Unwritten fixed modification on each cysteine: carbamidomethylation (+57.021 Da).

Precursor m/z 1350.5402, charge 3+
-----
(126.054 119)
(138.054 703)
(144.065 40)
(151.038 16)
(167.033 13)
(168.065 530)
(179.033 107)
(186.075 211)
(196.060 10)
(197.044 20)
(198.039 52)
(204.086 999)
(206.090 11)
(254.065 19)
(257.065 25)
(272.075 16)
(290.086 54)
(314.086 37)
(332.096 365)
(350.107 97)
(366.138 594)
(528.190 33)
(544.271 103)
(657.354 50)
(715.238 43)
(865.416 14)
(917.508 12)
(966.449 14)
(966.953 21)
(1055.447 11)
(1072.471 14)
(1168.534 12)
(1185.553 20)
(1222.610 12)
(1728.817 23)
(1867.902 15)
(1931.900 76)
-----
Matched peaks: no assignments
What it could be: not identified
Observed mass: 4048.599 Da

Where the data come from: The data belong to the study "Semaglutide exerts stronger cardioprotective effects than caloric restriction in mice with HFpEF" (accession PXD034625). The biological material was derived from Mus musculus. Experimental condition: material: blood plasma. The digesting enzyme was trypsin. Tandem mass spectra were obtained by HCD.